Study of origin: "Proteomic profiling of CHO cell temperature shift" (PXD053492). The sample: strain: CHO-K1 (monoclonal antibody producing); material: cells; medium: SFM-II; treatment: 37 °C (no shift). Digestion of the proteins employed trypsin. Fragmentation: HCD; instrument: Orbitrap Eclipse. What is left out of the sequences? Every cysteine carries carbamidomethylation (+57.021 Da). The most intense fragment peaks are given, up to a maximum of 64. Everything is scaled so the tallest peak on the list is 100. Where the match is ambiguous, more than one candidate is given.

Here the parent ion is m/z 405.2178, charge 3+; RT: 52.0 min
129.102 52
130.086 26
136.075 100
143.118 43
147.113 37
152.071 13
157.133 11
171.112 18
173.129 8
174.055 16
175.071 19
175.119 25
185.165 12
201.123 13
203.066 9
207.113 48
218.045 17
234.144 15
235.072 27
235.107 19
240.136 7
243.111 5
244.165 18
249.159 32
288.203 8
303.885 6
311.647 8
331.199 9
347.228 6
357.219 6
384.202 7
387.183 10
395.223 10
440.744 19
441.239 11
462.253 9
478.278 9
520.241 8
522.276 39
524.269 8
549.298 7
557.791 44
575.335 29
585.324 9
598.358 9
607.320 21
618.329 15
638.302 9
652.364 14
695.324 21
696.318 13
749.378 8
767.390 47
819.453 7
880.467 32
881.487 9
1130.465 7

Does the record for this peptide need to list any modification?
No modification to report.

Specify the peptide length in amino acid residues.
The peptide has 10 residues.

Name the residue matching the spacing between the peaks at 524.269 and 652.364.
Here the gap is 128.095, a match for lysine (K) with its residue mass of 128.095.

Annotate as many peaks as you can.
147.113 -> y1, 395.223 -> y3, 524.269 -> y4, 652.364 -> y5, 767.390 -> y6, 384.202 -> y6^2, 880.467 -> y7, 440.744 -> y7^2, 522.276 -> y8^2, 557.791 -> y9^2, 171.112 -> b2, 129.102 -> y1-H2O, 130.086 -> y1-NH3, 749.378 -> y6-H2O, 143.118 -> a2, 607.320 -> prec^2, 207.113 -> int(AY-CO), 235.107 -> int(AY), 520.241 -> int(DKEF), 136.075 -> immonium Y

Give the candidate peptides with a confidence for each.
VAYLDKEFTK - near certain

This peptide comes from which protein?
GRIP1-associated protein 1 (I79_012261, G3HNC4), residues 33 to 42; it is shared, with other genes numbering 2.